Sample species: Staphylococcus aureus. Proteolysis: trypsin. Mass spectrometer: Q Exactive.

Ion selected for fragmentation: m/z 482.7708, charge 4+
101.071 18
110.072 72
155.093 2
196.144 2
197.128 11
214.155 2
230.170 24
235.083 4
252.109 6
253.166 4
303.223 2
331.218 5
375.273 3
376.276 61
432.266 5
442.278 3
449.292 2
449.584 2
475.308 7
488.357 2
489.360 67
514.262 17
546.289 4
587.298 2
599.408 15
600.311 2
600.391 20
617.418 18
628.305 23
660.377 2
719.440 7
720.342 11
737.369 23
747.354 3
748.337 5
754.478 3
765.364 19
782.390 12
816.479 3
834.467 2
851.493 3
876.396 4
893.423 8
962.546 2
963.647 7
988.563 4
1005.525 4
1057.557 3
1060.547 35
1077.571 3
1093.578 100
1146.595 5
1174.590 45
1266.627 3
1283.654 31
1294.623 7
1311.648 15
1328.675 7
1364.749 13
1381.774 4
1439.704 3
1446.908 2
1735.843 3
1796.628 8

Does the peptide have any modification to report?
Yes, it is modified: a TMT 6/10/11-plex tag on the N-terminus and a TMT 6/10/11-plex tag on K12.

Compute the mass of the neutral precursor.
First m/z − 1.00728, then × 4: 1927.054 Da.

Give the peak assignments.
101.071 is imm Q, 110.072 is imm H, 230.170 is tag ion, 252.109 is int. NH, 303.223 is a1, 331.218 is b1, 376.276 is y1, 432.266 is b2, 489.360 is y2, 514.262 is int. DLRE, 599.408 is y3-H2O, 600.391 is y3-NH3, 617.418 is y3, 660.377 is b4, 754.478 is y4, 816.479 is b5, 851.493 is y5-NH3, 1060.547 is b7, 1146.595 is a8, 1174.590 is b8, 1283.654 is a9, 1294.623 is b9-NH3, 1311.648 is b9, 1364.749 is y9-NH3, 1381.774 is y9, 1439.704 is b10

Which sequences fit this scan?
(tmt)-TTDLREDNHQLK(tmt) - 99%

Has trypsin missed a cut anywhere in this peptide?
1, C-terminal to R5.